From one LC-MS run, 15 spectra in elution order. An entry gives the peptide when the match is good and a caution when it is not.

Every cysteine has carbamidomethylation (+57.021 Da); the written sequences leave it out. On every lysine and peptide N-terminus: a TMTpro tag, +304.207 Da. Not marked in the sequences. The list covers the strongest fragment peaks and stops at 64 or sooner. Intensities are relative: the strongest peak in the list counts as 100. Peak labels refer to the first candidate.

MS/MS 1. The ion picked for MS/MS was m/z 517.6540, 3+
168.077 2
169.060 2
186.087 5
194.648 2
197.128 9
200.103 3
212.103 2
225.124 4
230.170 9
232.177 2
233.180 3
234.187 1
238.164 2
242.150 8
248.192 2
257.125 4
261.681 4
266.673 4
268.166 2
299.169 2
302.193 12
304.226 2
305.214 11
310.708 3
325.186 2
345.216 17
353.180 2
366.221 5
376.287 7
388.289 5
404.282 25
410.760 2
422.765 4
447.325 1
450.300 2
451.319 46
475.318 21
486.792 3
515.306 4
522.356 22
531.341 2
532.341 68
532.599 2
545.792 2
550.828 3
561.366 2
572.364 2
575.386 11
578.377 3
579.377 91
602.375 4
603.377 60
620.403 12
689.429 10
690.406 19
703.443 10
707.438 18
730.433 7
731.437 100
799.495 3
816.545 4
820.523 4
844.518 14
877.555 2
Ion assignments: 451.319 y1 +K, 522.356 y2 +A, 261.681 y2++, 579.377 y3 +G, 707.438 y4 +Q, 820.523 y5 +I, 410.760 y5++, 404.282 b1 +V, 475.318 b2 +A, 532.341 b3 +G, 603.377 b4 +A, 731.437 b5 +Q, 844.518 b6 +I, 561.366 y3-H2O, 689.429 y4-H2O, 690.406 y4-NH3, 376.287 a1, 447.325 a2, 575.386 a4, 703.443 a5, 186.087 internal QG, 200.103 internal AQ, 242.150 internal QI, 257.125 internal GAQ, 299.169 internal IQG, 305.214 cleaved tag
Peptide candidates:
  VAGAQIQGAK 0.99
Molecular formula: C56[13C]14H121N15[15N]4O19
Mass error: -2.3 ppm

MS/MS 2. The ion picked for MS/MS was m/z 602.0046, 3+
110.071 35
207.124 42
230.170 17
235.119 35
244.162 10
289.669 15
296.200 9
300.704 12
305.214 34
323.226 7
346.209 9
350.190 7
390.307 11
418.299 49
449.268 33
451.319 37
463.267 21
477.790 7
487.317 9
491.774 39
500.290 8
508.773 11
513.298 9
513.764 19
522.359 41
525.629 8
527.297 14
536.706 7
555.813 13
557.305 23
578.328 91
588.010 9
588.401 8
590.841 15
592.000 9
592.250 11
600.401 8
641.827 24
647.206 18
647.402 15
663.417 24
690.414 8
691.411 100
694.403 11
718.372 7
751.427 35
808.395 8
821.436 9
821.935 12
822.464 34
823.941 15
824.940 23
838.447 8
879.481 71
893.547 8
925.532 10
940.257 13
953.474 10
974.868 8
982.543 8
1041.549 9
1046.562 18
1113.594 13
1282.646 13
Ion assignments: 451.319 y1 +K, 522.359 y2 +A, 694.403 y4 +GD, 751.427 y5 +G, 822.464 y6 +A, 879.481 y7 +G, 508.773 y8++ +H, 1113.594 y9 +P, 557.305 y9++, 418.299 b1 +I, 578.328 b2 +C, 691.411 b3 +L, 925.532 b5 +PH, 463.267 b5++, 982.543 b6 +G, 491.774 b6++, 527.297 b7++ +A, 555.813 b8++ +G, 1282.646 b10 +GD, 641.827 b10++, 390.307 a1, 663.417 a3, 207.124 internal PH-CO, 235.119 internal PH, 110.071 imm H, 305.214 cleaved tag
Peptide candidates:
  ICLPHGAGGDAK 0.99
Molecular formula: C66[13C]14H132N18[15N]4O22S
Mass error: -2.1 ppm

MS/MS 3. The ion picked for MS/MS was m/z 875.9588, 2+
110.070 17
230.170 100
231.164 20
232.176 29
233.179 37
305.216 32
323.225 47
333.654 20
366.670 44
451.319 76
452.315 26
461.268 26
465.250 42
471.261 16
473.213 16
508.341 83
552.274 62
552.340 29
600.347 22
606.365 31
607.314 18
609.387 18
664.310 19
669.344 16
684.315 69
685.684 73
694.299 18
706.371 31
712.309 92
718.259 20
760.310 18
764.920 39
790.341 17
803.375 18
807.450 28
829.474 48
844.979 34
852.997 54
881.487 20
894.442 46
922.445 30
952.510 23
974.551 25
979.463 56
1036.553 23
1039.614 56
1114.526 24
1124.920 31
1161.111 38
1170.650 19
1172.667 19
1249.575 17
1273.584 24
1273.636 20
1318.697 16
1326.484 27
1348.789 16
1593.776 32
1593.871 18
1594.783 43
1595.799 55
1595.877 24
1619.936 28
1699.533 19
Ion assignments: 451.319 y1 +K, 508.341 y2 +G, 609.387 y3 +T, 829.474 y5 +GY, 1039.614 y7 +PL, 465.250 b1 +C, 552.274 b2 +S, 712.309 b3 +C, 922.445 b5 +PL, 979.463 b6 +G, 694.299 b3-H2O, 684.315 a3, 305.216 cleaved tag
Peptide candidates:
  CSCPLGYTGK 0.99
Molecular formula: C63[13C]14H125N15[15N]4O22S2
Mass error: -0.5 ppm

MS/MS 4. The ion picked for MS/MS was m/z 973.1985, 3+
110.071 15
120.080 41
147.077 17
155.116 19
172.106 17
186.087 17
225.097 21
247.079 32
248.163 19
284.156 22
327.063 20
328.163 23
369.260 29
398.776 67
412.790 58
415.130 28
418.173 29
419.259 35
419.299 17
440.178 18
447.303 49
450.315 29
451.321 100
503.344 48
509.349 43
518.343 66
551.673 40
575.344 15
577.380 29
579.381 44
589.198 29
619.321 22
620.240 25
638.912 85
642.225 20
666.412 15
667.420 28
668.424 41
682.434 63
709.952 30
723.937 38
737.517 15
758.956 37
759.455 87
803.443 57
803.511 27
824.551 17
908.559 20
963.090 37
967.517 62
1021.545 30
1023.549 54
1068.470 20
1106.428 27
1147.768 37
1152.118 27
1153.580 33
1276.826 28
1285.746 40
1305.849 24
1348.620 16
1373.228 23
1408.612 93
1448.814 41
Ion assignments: 451.321 y1 +K, 579.381 y2 +Q, 666.412 y3 +S, 737.517 b1 +K, 369.260 b1++, 824.551 b2 +S, 1147.768 b5 +PLI, 1276.826 b6 +E, 638.912 b6++, 682.434 b7++ +S, 723.937 b8-H2O++, 759.455 b9-H2O++, 967.517 p-NH3+++
Peptide candidates:
  KSPLIESTANMDNNQSQK 0.90
Molecular formula: C105[13C]21H212N28[15N]6O41S
Mass error: -2.1 ppm

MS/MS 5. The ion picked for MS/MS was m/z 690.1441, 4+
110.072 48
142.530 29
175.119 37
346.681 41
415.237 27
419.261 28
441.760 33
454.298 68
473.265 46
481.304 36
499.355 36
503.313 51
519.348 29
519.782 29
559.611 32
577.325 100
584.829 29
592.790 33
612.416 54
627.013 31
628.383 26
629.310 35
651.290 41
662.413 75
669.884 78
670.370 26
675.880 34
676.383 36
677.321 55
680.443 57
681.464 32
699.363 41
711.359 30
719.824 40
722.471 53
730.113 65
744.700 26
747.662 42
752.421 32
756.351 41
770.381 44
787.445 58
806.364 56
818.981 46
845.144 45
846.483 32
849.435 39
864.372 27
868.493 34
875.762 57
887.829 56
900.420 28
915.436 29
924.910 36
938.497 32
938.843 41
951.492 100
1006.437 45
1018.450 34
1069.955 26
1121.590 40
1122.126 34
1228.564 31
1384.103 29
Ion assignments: 612.416 y5++, 454.298 y6+++ +H, 503.313 y7+++ +M[+15.9949], 818.981 y8++ +E, 519.348 b2 +TI, 951.492 b6, 1121.590 b8 +VA, 110.072 imm H
Peptide candidates:
  TITSEDVAEM[+15.9949]HNILKK 0.90
Molecular formula: C102[13C]21H208N24[15N]6O37S
Mass error: -3.3 ppm

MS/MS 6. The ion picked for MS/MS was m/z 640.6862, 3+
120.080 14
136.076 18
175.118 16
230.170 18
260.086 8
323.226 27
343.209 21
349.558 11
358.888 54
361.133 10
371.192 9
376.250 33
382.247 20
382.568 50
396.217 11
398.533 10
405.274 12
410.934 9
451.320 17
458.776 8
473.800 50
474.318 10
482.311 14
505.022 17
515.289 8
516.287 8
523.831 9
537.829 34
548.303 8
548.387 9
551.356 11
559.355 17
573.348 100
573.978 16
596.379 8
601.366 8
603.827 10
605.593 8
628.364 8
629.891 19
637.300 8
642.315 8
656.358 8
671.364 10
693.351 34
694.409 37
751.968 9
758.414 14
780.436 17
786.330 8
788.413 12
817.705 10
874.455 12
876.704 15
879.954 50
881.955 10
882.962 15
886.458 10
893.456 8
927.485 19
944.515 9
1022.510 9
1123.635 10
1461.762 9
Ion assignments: 175.118 y1 +R, 343.209 y3 +PA, 758.414 y6 +VCR, 944.515 y8 +SV, 693.351 b3 +ECV, 642.315 y5-NH3, 371.192 y6-NH3++, 927.485 y8-NH3, 780.436 b11-H2O++
Peptide candidates:
  ECVVALSVVCRPAR 0.90
Molecular formula: C75[13C]7H143N23[15N]2O23S2
Mass error: -2.0 ppm

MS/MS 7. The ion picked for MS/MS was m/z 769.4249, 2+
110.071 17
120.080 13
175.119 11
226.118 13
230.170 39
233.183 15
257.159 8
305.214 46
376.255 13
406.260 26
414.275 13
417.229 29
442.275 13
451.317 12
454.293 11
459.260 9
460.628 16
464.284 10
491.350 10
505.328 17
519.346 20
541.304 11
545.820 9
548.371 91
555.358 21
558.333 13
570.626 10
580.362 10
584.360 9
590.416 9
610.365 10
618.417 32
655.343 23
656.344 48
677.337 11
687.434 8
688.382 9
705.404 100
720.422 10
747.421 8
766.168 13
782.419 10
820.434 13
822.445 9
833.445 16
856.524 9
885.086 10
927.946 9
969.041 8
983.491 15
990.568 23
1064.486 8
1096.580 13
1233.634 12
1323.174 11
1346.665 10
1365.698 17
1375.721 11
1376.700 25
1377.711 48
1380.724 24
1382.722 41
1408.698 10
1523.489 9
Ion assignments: 175.119 y1 +R, 459.260 y4 +GNI, 558.333 y5 +V, 705.404 y6 +F, 820.434 y7 +D, 983.491 y8 +Y, 1096.580 y9 +L, 442.275 b1 +H, 555.358 b2 +L, 833.445 b4 +YD, 541.304 y5-NH3, 688.382 y6-NH3, 1233.634 b8-NH3, 414.275 a1, 110.071 imm H, 120.080 imm F, 305.214 cleaved tag
Peptide candidates:
  HLYDFVGNIR 0.99
Molecular formula: C65[13C]7H109N17[15N]2O18
Mass error: -1.4 ppm

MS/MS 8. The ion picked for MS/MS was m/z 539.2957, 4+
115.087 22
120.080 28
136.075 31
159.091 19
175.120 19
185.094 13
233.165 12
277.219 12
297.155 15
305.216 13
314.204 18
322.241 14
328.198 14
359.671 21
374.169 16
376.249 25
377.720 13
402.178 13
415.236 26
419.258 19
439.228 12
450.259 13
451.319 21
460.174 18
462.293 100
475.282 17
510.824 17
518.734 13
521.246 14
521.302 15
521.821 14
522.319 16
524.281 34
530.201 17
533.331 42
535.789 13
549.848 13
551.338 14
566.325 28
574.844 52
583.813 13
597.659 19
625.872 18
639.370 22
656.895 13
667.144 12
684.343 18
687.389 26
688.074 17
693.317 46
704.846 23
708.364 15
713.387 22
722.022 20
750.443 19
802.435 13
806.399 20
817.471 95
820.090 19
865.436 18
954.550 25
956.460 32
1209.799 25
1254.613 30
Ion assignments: 175.120 y1 +R, 693.317 y5, 806.399 y6 +I, 439.228 y7++ +A, 462.293 b3++ +KAD, 510.824 b4++ +P, 574.844 b5++ +Q, 639.370 b6++ +E, 566.325 b5-NH3++, 305.216 cleaved tag
Peptide candidates:
  KADPQEAINCLMR 0.99
Molecular formula: C79[13C]14H158N22[15N]4O27S2
Mass error: -2.1 ppm

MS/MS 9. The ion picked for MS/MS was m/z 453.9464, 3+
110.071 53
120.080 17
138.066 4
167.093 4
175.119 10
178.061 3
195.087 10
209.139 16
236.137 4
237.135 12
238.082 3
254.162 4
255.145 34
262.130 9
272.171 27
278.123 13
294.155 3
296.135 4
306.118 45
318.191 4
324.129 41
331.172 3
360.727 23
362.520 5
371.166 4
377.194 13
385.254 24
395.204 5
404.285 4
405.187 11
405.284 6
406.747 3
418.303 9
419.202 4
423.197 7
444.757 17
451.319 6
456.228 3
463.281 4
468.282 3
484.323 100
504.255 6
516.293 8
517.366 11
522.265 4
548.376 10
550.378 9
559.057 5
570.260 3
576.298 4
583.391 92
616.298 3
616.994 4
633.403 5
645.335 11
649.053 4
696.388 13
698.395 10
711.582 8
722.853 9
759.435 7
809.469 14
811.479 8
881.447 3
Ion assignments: 175.119 y1 +R, 516.293 y4 +LNN, 645.335 y5 +E, 418.303 b1 +L, 517.366 b2 +V
Peptide candidates:
  LVVVELNNR 0.90
Molecular formula: C54[13C]7H107N15[15N]2O17
Mass error: -2.4 ppm

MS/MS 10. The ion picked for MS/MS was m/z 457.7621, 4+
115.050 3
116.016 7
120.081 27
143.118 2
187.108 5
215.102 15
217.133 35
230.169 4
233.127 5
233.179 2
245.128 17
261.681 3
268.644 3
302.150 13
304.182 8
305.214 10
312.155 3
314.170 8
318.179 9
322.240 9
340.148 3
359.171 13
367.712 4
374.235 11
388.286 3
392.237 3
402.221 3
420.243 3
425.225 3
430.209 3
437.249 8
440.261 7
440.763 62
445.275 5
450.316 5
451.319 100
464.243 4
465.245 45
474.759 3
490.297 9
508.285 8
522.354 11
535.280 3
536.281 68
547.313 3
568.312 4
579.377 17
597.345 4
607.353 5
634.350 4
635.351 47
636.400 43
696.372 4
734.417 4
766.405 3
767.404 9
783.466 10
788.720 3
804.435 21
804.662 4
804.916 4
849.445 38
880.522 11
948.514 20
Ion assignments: 451.319 y1 +K, 522.354 y2 +A, 261.681 y2++, 579.377 y3 +G, 636.400 y4 +G, 783.466 y5 +F, 392.237 y5++, 880.522 y6 +P, 440.763 y6++, 490.297 y7++ +V, 597.345 y9++ +VD, 465.245 b1 +C, 536.281 b2 +A, 635.351 b3 +V, 734.417 b4 +V, 849.445 b5 +D, 948.514 b6 +V, 437.249 a1, 508.285 a2, 607.353 a3, 115.050 internal GG, 187.108 internal VD-CO, 215.102 internal VD, 217.133 internal PF-CO, 245.128 internal PF, 302.150 internal PFG, 312.155 internal DVP, 314.170 internal VVD, 359.171 internal PFGG, 430.209 internal PFGGA, 120.081 imm F, 305.214 cleaved tag
Peptide candidates:
  CAVVDVPFGGAK 0.99
Molecular formula: C70[13C]14H136N16[15N]4O22S
Mass error: -0.9 ppm

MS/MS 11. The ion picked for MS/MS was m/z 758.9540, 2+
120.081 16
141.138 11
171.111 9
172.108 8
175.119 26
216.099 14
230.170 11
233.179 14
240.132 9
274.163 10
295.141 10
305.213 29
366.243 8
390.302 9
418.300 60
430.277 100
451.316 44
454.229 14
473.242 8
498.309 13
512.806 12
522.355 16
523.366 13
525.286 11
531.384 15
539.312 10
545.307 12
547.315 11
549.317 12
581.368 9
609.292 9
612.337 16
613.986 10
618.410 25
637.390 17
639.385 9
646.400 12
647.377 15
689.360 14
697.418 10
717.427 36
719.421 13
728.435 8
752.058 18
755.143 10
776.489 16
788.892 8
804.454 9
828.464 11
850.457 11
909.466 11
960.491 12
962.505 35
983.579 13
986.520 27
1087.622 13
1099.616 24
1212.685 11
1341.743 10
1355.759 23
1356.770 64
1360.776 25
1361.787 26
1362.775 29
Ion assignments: 175.119 y1 +R, 430.277 y4 +AAI, 545.307 y5 +D, 828.464 y8 +SPV, 986.520 y10 +SA, 1099.616 y11 +L, 418.300 b1 +L, 531.384 b2 +L, 618.410 b3 +S, 776.489 b5 +AS, 1087.622 b8 +PVD, 390.302 a1, 454.229 internal PVDAA, 305.213 cleaved tag
Peptide candidates:
  LLSASPVDAAIR 0.99
Molecular formula: C61[13C]7H118N16[15N]2O20
Mass error: -0.7 ppm

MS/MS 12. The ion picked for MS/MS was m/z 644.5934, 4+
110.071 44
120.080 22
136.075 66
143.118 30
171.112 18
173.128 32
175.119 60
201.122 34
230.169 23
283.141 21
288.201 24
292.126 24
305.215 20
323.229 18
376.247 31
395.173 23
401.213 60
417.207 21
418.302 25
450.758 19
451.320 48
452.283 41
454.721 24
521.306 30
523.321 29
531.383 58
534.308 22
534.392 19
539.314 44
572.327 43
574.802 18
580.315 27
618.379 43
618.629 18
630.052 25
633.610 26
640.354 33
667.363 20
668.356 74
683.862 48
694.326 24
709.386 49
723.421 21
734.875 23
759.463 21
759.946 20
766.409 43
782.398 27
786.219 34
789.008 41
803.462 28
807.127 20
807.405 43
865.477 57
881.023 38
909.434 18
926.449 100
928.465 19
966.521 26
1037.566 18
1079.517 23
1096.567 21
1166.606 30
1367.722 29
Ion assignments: 175.119 y1 +R, 288.201 y2 +I, 572.327 y4 +HF, 709.386 y5 +H, 766.409 y6 +G, 865.477 y7 +V, 966.521 y8 +T, 1037.566 y9 +A, 1166.606 y10 +E, 640.354 y11++ +L, 683.862 y12++ +S, 452.283 b1 +F, 539.314 b2 +S, 668.356 b3 +E, 782.398 b4 +N, 926.449 b6 +SG, 1096.567 b8 +LG, 574.802 y10-H2O++, 521.306 b2-H2O, 909.434 b6-NH3, 1079.517 b8-NH3, 143.118 internal GL-CO, 171.112 internal GL, 173.128 internal IS-CO, 201.122 internal IS, 110.071 imm H, 120.080 imm F, 305.215 cleaved tag
Peptide candidates:
  FSENSGLGISLEATVGHHFIR 0.99
Molecular formula: C109[13C]7H180N30[15N]2O34
Mass error: -2.7 ppm

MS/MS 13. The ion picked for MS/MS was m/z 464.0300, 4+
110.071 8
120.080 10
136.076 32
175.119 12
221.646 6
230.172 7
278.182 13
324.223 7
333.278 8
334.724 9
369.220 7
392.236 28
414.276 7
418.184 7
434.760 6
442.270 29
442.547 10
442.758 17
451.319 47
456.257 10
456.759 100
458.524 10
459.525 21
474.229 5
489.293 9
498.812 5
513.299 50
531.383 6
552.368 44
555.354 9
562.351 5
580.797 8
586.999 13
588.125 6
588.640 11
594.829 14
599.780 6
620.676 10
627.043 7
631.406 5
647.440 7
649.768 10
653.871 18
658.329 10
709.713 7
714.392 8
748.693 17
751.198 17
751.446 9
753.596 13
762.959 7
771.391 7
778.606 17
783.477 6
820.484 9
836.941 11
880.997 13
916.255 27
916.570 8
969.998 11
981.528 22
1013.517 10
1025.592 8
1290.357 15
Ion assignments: 451.319 y1 +K, 552.368 y2 +T, 442.270 b1 +H, 555.354 b2 +L, 278.182 b2++, 334.724 b3++ +L, 783.477 b4 +D, 392.236 b4++, 456.759 b5++ +E, 1025.592 b6 +L, 513.299 b6++, 594.829 b7++ +Y, 647.440 y3-H2O, 324.223 y3-H2O++, 414.276 a1, 459.525 p-H2O++++, 110.071 imm H, 136.076 imm Y
Peptide candidates:
  HLLDELYITK 0.99
Molecular formula: C74[13C]14H143N15[15N]4O23
Mass error: -2.5 ppm

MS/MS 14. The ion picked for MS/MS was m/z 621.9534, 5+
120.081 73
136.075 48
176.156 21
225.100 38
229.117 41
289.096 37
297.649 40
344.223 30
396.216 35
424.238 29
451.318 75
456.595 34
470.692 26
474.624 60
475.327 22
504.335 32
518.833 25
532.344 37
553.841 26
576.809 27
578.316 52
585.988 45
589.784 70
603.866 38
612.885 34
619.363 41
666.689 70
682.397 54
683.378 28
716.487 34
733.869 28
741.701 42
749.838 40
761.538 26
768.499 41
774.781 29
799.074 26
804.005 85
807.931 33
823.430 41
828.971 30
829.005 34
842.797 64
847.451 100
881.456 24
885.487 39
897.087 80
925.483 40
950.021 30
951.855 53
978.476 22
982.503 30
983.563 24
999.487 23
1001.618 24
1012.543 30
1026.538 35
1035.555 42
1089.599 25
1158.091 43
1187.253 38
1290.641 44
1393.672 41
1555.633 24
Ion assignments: 451.318 y1 +K, 1035.555 y15++, 518.833 b4++, 612.885 b6++ +TS, 885.487 b10++, 603.866 b6-H2O++, 1026.538 b13-NH3++, 120.081 imm F
Peptide candidates:
  KEAVTSCQEQLDAFQVLVK 0.60

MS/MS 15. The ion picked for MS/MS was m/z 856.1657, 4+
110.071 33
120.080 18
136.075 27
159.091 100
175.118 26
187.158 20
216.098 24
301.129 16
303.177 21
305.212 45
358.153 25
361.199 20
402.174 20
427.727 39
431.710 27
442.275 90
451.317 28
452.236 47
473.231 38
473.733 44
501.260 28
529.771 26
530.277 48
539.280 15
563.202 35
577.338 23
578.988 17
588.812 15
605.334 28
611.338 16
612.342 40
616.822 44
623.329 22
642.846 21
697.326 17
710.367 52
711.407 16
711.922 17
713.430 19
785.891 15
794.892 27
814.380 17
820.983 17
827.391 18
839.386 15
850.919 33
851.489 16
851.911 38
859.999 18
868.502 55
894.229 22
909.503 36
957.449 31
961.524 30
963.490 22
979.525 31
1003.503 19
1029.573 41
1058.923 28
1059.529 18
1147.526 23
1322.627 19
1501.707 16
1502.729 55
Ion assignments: 175.118 y1 +R, 361.199 y2 +W, 611.338 y4 +HL, 909.503 y7 +QAV, 1501.707 y12, 442.275 b1 +H, 605.334 b2 +Y, 303.177 b2++, 431.710 b4++ +PC, 616.822 b8++, 473.231 b5-H2O++, 529.771 b6-H2O++, 577.338 a2, 851.911 p-NH3++++, 402.174 internal TWN, 110.071 imm H, 136.075 imm Y, 159.091 imm W, 305.212 cleaved tag, 473.733 b5-H2O++ iso1
Peptide candidates:
  HYPCTLVGTWNTWYGEQDQAVHLWR 0.90
Molecular formula: C151[13C]7H222N40[15N]2O42S
Mass error: -2.5 ppm

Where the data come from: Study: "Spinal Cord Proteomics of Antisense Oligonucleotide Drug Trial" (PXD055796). The sample material stems from Homo sapiens. The sample: run type: fraction series; material: spinal cord tissue; extract: high-pH reversed-phase peptide fraction; fraction: 05. Digest: trypsin. The spectra come from Orbitrap Astral, and fragmentation was by HCD.